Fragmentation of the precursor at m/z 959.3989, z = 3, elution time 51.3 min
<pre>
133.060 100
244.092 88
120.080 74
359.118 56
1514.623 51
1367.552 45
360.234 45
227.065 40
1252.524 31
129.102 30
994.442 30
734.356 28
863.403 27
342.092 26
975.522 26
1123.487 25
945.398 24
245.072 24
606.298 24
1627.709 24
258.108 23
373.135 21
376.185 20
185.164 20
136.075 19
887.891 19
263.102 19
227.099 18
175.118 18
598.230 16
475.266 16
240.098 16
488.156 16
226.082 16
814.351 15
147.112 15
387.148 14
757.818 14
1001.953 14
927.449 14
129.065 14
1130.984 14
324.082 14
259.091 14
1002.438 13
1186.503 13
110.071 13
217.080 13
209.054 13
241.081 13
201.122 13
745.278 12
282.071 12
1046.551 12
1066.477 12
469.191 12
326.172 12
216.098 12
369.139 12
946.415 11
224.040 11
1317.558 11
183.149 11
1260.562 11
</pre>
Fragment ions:
244.09 → b2
120.08 → Imm-F
359.12 → b3
1514.62 → y12
1367.55 → y11
360.23 → y3
227.07 → b2-NH3
1252.52 → y10
129.10 → y1-H2O
994.44 → y8
734.36 → y6
863.40 → y7
342.09 → b3-NH3
1123.49 → y9
945.40 → y15^2+
606.30 → y5
1627.71 → y13
258.11 → EQ internal
373.14 → QDE internal
376.19 → LDF internal
887.89 → y14^2+
263.10 → DF internal
475.27 → y4
240.10 → EQ-H2O internal
488.16 → b4
226.08 → b2-H2O
814.35 → y13^2+
147.11 → y1
387.15 → EQE internal
757.82 → y12^2+
1001.95 → y16^2+
1130.98 → y18^2+
259.09 → EE internal
1186.50 → y19-NH3^2+
241.08 → EE-H2O internal
1066.48 → y17^2+
216.10 → a2
369.14 → EQE-H2O internal
Candidates, best first:
* DQDEQEELDFLFDEEMEQMDGRK [99%]
Mods: none | Formula: C119H178N30O49S2 | Monoisotopic mass: 2875.1800 Da | Matched intensity: 68% | Bonds covered: 20 of 22 | Protein match: La-related protein 1 (LARP1, Q6PKG0) | Taxon: Homo sapiens | Residues whose order the peaks leave open: D1-Q2, G21-R22

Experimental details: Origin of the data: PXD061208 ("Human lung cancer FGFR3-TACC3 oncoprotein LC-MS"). The biological source of the sample is Homo sapiens. Sample details: strain: A549; material: cell lysate immunoprecipitate; genotype: FGFR3 overexpression; extract: anti-FLAG immunoprecipitation. Proteins were digested with trypsin. Mass spectrometer Orbitrap Exploris 480, fragmentation HCD.